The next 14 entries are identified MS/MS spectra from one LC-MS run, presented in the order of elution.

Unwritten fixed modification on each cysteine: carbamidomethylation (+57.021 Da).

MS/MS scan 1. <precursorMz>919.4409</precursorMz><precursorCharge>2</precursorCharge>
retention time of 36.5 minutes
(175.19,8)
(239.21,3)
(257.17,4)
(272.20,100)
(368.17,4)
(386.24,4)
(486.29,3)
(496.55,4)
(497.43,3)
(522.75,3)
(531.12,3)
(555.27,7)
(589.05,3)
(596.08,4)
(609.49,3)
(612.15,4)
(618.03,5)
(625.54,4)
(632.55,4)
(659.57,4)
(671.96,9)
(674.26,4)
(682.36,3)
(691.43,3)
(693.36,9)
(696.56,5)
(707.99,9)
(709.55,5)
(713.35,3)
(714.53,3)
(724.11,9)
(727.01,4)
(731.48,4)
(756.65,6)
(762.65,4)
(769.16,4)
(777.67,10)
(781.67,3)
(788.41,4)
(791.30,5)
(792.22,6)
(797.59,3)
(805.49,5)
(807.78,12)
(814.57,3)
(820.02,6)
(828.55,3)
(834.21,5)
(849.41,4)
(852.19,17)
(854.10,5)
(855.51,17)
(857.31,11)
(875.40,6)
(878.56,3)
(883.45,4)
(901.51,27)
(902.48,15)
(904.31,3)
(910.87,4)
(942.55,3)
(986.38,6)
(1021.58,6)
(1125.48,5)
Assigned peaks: y1 +R 175.19, y2 +P 272.20, y5 +PAD 555.27, y8 +PAE 852.19, y11 +GSE 1125.48, y16²⁺ 855.51, b2 +KQ 257.17, b3 +E 386.24, b6 +QQA 713.35, b8 +GS 857.31, b9 +E 986.38, b2-H2O 239.21, b3-H2O 368.17, a4 486.29
Interpretation: KQEQQAGSEPAEPADPR
ID confidence: 99%

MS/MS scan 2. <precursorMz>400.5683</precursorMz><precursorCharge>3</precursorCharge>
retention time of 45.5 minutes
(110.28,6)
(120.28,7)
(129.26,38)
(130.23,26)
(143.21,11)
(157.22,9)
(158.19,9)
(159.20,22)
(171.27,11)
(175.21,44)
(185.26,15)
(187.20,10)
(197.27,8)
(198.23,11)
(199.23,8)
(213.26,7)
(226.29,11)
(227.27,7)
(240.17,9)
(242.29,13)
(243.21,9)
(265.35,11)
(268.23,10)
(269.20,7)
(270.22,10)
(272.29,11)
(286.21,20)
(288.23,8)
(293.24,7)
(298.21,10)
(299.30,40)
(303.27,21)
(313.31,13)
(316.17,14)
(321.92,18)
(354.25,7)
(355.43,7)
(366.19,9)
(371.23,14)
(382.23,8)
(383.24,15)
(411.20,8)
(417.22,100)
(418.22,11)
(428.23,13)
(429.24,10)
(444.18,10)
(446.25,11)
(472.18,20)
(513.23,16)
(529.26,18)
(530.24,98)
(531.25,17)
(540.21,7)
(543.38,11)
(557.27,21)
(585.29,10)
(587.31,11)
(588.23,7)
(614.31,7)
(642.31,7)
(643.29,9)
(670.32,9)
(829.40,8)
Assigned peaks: y1 +R 175.21, y2 +Q 303.27, y3 +N 417.22, y4 +L 530.24, y5 +I 643.29, y6 +W 829.40, b2 +IK 242.29, b3 +E 371.23, b4 +W 557.27, b5 +I 670.32, b3-NH3 354.25, b4-NH3 540.21, b8²⁺ or y4-NH3 513.23, W immonium 159.20, y3 iso1 418.22, y4 iso1 531.25
Interpretation: IKEWILNQR
ID confidence: 99%

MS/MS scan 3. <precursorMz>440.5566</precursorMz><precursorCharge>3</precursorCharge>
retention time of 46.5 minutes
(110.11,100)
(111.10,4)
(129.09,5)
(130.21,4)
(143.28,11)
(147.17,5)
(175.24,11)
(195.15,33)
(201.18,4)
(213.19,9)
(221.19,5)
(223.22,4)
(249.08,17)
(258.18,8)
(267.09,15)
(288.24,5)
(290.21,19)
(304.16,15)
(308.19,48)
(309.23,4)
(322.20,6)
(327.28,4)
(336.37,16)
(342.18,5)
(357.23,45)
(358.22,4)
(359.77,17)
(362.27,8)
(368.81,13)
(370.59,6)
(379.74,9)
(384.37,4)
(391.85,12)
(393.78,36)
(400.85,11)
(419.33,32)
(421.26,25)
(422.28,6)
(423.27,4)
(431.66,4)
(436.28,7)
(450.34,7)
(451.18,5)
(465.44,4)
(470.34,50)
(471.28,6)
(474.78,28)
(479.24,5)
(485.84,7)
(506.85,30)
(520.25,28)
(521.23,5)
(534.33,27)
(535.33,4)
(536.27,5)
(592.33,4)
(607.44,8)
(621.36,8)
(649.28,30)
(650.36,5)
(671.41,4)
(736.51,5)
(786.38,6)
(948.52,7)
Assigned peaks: y1 +R 175.24, y2 +M[Oxidation] 322.20, y3 +V 421.26, y4 +I 534.33, y5 +H 671.41, y5²⁺ 336.37, y6²⁺ +E 400.85, y8²⁺ +PD 506.85, b2 +HG 195.15, b3 +I 308.19, b5 +PD 520.25, b6 +E 649.28, b7 +H 786.38, b7²⁺ 393.78, b8²⁺ +I 450.34, y2-H2O 304.16, y6-H2O²⁺ 391.85, b3-H2O 290.21, a6 621.36, H immonium 110.11, y3 iso1 422.28, b5 iso1 521.23, y4 iso1 535.33, b6 iso1 650.36
Interpretation: HGIPDEHIVM[Oxidation]R
ID confidence: 99%

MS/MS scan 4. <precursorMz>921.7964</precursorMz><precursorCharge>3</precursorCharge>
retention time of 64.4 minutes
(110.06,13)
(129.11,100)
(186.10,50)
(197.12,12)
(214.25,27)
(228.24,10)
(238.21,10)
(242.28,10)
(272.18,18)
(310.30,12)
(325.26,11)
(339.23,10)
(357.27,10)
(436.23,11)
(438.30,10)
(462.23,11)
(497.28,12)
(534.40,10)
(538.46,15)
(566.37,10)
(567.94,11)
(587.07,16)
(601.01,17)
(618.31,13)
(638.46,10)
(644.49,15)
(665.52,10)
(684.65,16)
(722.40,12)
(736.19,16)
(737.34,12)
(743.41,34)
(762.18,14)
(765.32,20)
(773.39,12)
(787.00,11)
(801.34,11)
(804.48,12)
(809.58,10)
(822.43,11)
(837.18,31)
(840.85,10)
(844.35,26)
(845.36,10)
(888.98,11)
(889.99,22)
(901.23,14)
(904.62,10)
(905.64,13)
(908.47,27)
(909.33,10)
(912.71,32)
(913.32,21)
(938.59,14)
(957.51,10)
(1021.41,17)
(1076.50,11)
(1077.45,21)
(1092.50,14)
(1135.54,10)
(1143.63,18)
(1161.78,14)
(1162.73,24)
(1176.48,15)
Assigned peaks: y3 +M[Oxidation]NR 436.23, y6 +AND 736.19, y7 +T 837.18, y8 +A 908.47, y9 +L 1021.41, y10 +A 1092.50, y16³⁺ 567.94, b2 +NV 214.25, b5 +KPV 538.46, b10²⁺ 601.01, b11²⁺ +S 644.49, b13²⁺ +VG 722.40, y2-NH3 272.18, b2-NH3 197.12, b3-NH3 325.26, a2 186.10, H immonium 110.06, y8 iso1 909.33
Interpretation: NVKPVHQM[Oxidation]LHSVGLDALATANDM[Oxidation]NR
ID confidence: 99%

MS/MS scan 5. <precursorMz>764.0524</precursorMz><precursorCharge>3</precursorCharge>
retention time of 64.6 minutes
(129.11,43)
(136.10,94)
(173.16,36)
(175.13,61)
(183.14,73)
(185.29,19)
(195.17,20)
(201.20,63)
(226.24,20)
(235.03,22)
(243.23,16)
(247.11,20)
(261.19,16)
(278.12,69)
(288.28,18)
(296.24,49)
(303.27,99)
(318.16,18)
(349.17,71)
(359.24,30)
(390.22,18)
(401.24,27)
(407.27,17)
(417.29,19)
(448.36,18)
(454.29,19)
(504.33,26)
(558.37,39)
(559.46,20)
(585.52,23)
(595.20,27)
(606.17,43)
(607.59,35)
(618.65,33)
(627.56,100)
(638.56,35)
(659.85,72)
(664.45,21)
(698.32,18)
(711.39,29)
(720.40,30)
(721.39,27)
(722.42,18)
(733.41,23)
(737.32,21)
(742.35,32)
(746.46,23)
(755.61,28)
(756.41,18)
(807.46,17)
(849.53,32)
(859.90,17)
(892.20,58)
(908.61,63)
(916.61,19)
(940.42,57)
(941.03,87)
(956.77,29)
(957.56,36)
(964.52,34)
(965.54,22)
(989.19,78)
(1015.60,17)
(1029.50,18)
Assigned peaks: y1 +R 175.13, y2 +K 303.27, y6 807.46, y9²⁺ +SQM[Oxidation] 585.52, y16²⁺ 892.20, y16³⁺ 595.20, y17²⁺ +P 940.42, y17³⁺ 627.56, y18²⁺ +P 989.19, b2 +VT 201.20, b7 720.40, b9 +TS 908.61, b15²⁺ 742.35, y3-NH3 401.24, b2-H2O 183.14, b3-H2O 296.24, b15-H2O²⁺ 733.41, a2 173.16, y18³⁺ or b14-H2O²⁺ 659.85
Interpretation: VTLPPPDTSAAASQM[Oxidation]ELFDKR
ID confidence: 99%
Organism: Salmonella phage

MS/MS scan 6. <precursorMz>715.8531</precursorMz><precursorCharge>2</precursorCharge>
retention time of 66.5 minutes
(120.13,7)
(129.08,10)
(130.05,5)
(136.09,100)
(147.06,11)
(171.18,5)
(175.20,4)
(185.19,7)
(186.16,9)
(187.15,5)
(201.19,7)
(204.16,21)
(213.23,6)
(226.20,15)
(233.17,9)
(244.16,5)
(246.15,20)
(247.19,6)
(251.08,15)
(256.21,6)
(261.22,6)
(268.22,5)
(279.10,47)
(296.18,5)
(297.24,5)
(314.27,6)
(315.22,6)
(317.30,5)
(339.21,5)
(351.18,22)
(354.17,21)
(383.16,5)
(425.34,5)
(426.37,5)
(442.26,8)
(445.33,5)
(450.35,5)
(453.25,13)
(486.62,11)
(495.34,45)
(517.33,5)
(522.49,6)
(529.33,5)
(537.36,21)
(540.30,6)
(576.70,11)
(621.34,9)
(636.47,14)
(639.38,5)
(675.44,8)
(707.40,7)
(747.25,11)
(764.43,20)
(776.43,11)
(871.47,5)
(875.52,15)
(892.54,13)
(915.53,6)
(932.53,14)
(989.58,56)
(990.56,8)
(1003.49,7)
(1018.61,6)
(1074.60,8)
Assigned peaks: y1 +K 147.06, y2 +G 204.16, y3 +F 351.18, y4 +V 450.35, y5 +S 537.36, y6 +V 636.47, y7 +Q 764.43, y8 +Q 892.54, y9 +P 989.58, y9²⁺ 495.34, b2 +YD 279.10, b3 +Y 442.26, y1-H2O 129.08, y2-H2O 186.16, y8-NH3 875.52, b2-H2O 261.22, a2 251.08, a5 639.38, F immonium 120.13, y9 iso1 990.56
Interpretation: YDYPQQVSVFGK
ID confidence: 99%

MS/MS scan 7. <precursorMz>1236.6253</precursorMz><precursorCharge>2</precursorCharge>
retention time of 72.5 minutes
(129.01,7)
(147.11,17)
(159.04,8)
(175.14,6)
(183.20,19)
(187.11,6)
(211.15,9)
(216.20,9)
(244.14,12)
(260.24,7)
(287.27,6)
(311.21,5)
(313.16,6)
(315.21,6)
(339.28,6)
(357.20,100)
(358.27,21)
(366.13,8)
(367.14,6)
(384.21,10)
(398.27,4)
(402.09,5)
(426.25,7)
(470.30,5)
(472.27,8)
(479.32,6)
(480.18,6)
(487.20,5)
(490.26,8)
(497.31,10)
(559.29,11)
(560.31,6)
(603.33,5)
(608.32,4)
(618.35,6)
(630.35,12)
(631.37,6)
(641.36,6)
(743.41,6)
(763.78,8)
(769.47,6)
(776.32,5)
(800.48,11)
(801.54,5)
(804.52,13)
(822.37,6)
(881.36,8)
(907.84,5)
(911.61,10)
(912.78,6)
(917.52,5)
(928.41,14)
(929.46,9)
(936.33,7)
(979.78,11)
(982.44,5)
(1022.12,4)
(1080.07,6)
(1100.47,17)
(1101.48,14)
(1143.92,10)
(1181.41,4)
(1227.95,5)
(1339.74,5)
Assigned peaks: y1 +K 147.11, y2 +I 260.24, y3 +P 357.20, y4 +D 472.27, y5 +S 559.29, y6 +A 630.35, y7 +L 743.41, y8 +G 800.48, y9 +Q 928.41, y11 +GD 1100.47, y15²⁺ 769.47, y19²⁺ 979.78, y23²⁺ 1143.92, b2 +SV 187.11, b3 +G 244.14, b4 +A 315.21, b5 +S 402.09, b9 822.37, y1-H2O 129.01, y3-H2O 339.28, b5-H2O 384.21, b6-H2O 497.31, b8-H2O 641.36, b9-H2O 804.52, b10-H2O 917.52, a2 159.04, a3 216.20, a4 287.27, a6 487.20, y3 iso1 358.27, y8 iso1 801.54, y9 iso1 929.46, y11 iso1 1101.48
Interpretation: SVGASLSGYIAQTHGDQGLASDPIK
ID confidence: 99%

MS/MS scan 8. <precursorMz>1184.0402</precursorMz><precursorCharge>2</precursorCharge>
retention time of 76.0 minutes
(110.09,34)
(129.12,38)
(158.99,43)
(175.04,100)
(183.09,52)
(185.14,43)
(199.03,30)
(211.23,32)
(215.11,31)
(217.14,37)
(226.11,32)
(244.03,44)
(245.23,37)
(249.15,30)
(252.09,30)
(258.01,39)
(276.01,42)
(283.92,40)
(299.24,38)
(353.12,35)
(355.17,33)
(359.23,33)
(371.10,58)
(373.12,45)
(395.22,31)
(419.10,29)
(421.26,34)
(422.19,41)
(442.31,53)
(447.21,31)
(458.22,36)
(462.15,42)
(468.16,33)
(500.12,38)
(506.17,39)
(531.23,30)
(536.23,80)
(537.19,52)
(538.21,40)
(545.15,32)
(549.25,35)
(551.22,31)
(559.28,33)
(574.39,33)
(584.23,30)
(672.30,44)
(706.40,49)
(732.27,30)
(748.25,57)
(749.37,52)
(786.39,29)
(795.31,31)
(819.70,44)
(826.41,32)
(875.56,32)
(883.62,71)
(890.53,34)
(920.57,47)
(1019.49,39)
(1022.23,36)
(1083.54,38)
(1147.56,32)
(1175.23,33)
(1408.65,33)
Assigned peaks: y1 +R 175.04, y3 +LA 359.23, y4 +M[Oxidation] 506.17, y6 +SL 706.40, y8 +AL 890.53, y9 +E 1019.49, y11 +GA 1147.56, y11²⁺ 574.39, y13 +TC 1408.65, precursor-H2O²⁺ 1175.23
Interpretation: EASPLCEGDTCGAEALSLM[Oxidation]LAR
ID confidence: 90%

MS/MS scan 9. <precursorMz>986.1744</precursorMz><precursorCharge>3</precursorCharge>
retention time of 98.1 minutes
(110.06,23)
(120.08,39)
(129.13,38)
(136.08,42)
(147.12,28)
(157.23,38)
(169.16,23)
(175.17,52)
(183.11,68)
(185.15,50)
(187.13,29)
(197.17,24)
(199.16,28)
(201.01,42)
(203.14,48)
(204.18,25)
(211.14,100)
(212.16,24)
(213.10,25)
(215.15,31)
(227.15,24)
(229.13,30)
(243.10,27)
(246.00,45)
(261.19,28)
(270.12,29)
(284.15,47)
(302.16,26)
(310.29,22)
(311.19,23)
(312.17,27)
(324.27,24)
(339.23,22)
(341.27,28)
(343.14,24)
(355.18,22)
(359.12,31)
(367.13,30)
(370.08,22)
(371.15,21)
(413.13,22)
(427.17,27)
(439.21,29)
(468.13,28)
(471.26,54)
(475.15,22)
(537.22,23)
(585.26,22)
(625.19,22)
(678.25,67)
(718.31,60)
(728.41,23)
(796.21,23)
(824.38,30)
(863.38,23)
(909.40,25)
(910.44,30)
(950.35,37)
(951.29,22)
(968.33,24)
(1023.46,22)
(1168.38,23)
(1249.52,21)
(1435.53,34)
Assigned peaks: y1 +K 147.12, y3 +YG 367.13, y4 +T 468.13, y6 +PL 678.25, y8 +GQ 863.38, y9 +S 950.35, b2 +AI 185.15, b4 +IG 355.18, b6 +VM 585.26, b12 1249.52, b12²⁺ 625.19, b14 +EG 1435.53, b14²⁺ 718.31, a3 270.12, H immonium 110.06, Y immonium 136.08, y9 iso1 951.29
Interpretation: AIIGVMVESHLVEGNQSLESGQPLTYGK
ID confidence: 90%

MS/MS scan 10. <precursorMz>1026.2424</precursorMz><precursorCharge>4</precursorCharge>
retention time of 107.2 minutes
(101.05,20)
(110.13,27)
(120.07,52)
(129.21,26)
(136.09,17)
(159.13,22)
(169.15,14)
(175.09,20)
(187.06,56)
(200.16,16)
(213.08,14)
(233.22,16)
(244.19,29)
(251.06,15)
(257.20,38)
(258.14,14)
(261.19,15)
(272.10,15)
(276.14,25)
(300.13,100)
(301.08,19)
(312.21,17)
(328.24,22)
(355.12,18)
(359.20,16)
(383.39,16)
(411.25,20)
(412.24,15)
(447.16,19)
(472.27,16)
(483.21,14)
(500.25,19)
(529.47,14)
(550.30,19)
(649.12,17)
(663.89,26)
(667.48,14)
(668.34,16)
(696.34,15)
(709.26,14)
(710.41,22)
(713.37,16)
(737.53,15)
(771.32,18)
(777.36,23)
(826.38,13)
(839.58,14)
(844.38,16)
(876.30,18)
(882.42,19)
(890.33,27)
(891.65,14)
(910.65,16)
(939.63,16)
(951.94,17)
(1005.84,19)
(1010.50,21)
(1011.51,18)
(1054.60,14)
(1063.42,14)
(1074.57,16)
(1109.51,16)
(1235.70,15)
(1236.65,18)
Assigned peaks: y1 +R 175.09, y4 +VEM[Oxidation] 550.30, y7 +LQV 890.33, y9 +AL 1074.57, y11²⁺ +HD 663.89, y12²⁺ +V 713.37, b2 +DA 187.06, b3 +L 300.13, b4 +F 447.16, b17²⁺ 951.94, a2 159.13, a3 272.10, y6 or b7 777.36, y29³⁺ or b30³⁺ 1109.51, H immonium 110.13, F immonium 120.07
Interpretation: DALFQSDAFVDKLEEGHTSEVNDEVHDALLQVVEM[Oxidation]R
ID confidence: 90%

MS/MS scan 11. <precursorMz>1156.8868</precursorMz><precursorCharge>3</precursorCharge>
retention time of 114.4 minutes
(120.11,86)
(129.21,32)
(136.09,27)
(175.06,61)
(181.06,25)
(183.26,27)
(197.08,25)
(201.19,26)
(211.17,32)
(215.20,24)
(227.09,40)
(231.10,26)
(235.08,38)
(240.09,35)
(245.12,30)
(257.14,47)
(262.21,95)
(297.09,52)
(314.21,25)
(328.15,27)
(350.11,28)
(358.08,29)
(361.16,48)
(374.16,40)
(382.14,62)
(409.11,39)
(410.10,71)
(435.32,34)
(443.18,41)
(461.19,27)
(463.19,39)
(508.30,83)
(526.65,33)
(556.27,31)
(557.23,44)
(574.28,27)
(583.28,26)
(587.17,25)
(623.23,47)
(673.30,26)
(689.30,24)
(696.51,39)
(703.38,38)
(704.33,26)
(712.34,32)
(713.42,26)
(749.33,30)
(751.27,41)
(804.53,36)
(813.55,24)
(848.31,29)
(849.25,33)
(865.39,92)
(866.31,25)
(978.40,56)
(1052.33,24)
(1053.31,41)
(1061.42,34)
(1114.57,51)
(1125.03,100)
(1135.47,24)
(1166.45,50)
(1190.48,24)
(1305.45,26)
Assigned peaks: y1 +R 175.06, y2 +S 262.21, y3 +V 361.16, y3²⁺ 181.06, y4 +F 508.30, y5 +D 623.23, y6 +Q 751.27, y7 +N 865.39, y8 +L 978.40, b2 +QQ 257.14, b3 +G 314.21, b5 +LF 574.28, b2-NH3 240.09, b3-NH3 297.09, b5-H2O 556.27, b5-NH3 557.23, b14-H2O²⁺ 813.55, F immonium 120.11, y7 iso1 866.31
Interpretation: QQGLFFPHDLPEFSLTEIDEM[Oxidation]LNQDFVSR
ID confidence: 90%

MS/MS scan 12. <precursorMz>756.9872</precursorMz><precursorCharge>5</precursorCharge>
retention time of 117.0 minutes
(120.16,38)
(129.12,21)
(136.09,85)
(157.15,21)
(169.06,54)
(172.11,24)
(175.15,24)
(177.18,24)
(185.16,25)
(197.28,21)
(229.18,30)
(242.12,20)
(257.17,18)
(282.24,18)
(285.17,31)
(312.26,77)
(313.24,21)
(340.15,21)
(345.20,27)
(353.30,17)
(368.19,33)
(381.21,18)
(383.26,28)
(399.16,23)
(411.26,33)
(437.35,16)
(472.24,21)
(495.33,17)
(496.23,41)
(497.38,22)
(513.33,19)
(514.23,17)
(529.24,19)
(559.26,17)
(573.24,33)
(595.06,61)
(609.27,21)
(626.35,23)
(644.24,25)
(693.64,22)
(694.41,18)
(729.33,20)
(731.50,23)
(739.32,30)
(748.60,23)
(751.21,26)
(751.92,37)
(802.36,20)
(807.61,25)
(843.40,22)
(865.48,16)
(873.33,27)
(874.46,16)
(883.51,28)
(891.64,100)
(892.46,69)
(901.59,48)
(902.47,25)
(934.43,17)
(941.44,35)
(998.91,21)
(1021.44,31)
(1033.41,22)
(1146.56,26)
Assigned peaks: y1 +R 175.15, y4 +PAE 472.24, y5 +T 573.24, y8 +GKD 873.33, y8²⁺ 437.35, y15²⁺ 807.61, y17²⁺ +PA 891.64, y18²⁺ +V 941.44, y19²⁺ +D 998.91, b2 +GV 157.15, b3 +Q 285.17, b8 802.36, b9 +V 901.59, b9-H2O 883.51, a2 129.12, a3 257.17, b7 or y21³⁺ 731.50, Y immonium 136.09, y8 iso1 874.46, b9 iso1 902.47
Interpretation: GVQAM[Oxidation]LDAVIDYLPSPVDVPAINGILDDGKDTPAER
ID confidence: 99%

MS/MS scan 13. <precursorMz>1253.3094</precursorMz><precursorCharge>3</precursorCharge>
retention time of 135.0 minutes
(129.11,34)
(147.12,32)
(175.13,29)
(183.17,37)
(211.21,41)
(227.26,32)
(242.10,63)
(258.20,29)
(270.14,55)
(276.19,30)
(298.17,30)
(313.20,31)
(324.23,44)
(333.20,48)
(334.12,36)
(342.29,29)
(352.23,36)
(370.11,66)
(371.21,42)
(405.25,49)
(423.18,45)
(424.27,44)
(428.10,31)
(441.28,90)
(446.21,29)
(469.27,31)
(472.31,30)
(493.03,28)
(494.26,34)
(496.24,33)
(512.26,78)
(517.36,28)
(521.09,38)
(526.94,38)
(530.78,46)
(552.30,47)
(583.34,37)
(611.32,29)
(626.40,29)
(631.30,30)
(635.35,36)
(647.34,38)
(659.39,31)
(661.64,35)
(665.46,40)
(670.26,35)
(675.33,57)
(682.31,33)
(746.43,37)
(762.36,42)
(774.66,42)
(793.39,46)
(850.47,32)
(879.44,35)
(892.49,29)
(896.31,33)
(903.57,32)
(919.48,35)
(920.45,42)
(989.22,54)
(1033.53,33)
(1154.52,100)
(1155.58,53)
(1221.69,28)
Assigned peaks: y1 +K 147.12, y2 +E 276.19, y3 +E 405.25, y4 +F 552.30, y5 +L 665.46, y6 +Q 793.39, y9 +PYT 1154.52, b7 611.32, b8 +A 682.31, y1-H2O 129.11, y2-H2O 258.20, y9 iso1 1155.58
Interpretation: VAPGSQAAYSNLAFDLLADALATASGKPYTQLFEEK
ID confidence: 90%

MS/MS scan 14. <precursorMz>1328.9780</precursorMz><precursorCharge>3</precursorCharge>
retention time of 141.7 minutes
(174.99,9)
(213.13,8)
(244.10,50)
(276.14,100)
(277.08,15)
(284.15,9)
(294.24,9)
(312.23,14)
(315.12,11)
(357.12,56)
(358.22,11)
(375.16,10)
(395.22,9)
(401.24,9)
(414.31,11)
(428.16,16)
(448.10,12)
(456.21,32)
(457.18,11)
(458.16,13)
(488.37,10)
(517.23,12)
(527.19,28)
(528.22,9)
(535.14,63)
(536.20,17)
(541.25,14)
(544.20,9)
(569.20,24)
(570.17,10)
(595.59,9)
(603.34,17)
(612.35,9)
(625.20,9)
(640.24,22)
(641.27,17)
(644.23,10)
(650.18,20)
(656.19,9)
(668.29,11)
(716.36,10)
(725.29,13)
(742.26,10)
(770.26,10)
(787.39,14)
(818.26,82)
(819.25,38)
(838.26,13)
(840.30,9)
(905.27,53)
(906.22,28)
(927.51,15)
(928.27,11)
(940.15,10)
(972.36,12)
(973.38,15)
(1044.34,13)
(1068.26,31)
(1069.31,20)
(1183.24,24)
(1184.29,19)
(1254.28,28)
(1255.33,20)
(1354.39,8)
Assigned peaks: y1 +R 174.99, y2 +T 276.14, y4 +GD 448.10, y5 +S 535.14, y6 +D 650.18, y8 +PA 818.26, y9 +S 905.27, y10 +Y 1068.26, y12 +AD 1254.28, b2 +DQ 244.10, b3 +L 357.12, b4 +V 456.21, b5 +A 527.19, b6 +L 640.24, b7 +F 787.39, a4 428.16, b9 or y19²⁺ 972.36, b3 iso1 358.22, b4 iso1 457.18, b5 iso1 528.22, y5 iso1 536.20, y8 iso1 819.25, y9 iso1 906.22, y10 iso1 1069.31, y12 iso1 1255.33
Interpretation: DQLVALFNAANSGLSSPLTAADVTFGAVADYSPADSGDTR
ID confidence: 90%
Organism: Salmonella phage

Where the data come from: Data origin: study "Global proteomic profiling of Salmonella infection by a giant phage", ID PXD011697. Sample source (organism): Salmonella phage SPN3US. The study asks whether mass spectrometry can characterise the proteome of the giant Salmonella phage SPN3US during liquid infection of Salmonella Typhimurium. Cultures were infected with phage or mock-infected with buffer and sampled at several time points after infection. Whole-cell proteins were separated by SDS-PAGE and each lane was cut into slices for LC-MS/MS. Sample details: material: cells; medium: M9CA medium with glucose. Digested with trypsin. For these measurements the instrument was Orbitrap Fusion Lumos. MS2 resolution: low (0.5 m/z tolerance).